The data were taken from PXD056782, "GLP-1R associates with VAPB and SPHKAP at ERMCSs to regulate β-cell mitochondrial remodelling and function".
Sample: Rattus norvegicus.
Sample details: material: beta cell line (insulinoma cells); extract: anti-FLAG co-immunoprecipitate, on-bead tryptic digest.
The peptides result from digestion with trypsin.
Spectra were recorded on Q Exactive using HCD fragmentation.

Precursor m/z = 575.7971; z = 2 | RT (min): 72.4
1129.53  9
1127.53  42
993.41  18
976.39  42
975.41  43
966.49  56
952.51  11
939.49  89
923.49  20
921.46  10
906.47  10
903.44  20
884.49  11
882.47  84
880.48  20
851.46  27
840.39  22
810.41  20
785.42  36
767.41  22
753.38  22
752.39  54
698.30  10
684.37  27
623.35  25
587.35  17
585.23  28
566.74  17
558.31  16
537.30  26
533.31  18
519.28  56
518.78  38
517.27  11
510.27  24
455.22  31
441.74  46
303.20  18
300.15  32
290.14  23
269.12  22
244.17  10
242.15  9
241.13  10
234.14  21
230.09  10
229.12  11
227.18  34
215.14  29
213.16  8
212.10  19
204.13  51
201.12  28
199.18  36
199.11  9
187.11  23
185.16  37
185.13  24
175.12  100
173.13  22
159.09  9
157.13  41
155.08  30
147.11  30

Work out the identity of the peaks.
{"y1": 147.11, "y2": 204.13, "y3": 303.20, "y5": 537.30, "y6": 684.37, "y7": 785.42, "y8": 882.47, "y8^2+": 441.74, "y9": 939.49, "y10^2+": 518.78, "b3": 212.10, "b4": 269.12, "y2-NH3": 187.11, "y7-H2O": 767.41, "y10-NH3^2+": 510.27, "a4": 241.13}

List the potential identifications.
1. GGPGPTFSFVGK [very high, 99%]

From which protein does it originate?
RCG51149 (Trir, A6IY38), residues 104 to 115.

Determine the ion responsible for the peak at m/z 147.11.
At m/z 147.11: y1, corresponding to the last residue (K), charge 1+.